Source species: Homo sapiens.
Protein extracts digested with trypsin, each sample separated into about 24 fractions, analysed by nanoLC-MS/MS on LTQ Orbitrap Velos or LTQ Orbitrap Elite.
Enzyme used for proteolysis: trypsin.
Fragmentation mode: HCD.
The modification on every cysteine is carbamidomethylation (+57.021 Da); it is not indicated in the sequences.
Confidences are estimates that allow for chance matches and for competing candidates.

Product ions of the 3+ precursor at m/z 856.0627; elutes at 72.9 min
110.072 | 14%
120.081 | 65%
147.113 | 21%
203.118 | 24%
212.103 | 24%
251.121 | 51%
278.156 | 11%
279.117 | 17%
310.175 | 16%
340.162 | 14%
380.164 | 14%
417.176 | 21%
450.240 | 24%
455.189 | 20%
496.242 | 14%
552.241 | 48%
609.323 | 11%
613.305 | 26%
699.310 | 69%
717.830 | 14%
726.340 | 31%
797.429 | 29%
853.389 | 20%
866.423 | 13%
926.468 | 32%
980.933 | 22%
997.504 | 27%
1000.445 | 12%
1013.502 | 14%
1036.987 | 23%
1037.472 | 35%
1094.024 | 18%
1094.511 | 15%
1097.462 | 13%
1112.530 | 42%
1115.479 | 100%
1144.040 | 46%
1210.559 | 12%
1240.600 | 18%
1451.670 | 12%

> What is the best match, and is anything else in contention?
1. [Acetyl]-GSIHDFPGFDPNQDAEALYTAMK - 0.99

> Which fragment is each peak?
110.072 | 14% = immonium H
120.081 | 65% = immonium F
147.113 | 21% = y1
203.118 | 24% = n/a
212.103 | 24% = internal-PN
251.121 | 51% = n/a
278.156 | 11% = y2
279.117 | 17% = n/a
310.175 | 16% = n/a
340.162 | 14% = internal-PNQ
380.164 | 14% = n/a
417.176 | 21% = internal-DFPG
450.240 | 24% = y4
455.189 | 20% = internal-DPNQ
496.242 | 14% = n/a
552.241 | 48% = b5
609.323 | 11% = n/a
613.305 | 26% = y5
699.310 | 69% = b6
717.830 | 14% = y13-NH3(2+)
726.340 | 31% = y13(2+)
797.429 | 29% = y7
853.389 | 20% = b8
866.423 | 13% = n/a
926.468 | 32% = y8
980.933 | 22% = n/a
997.504 | 27% = y9
1000.445 | 12% = b9
1013.502 | 14% = n/a
1036.987 | 23% = n/a
1037.472 | 35% = n/a
1094.024 | 18% = n/a
1094.511 | 15% = y10-H2O
1097.462 | 13% = b10-H2O
1112.530 | 42% = y10
1115.479 | 100% = b10
1144.040 | 46% = n/a
1210.559 | 12% = n/a
1240.600 | 18% = y11
1451.670 | 12% = y13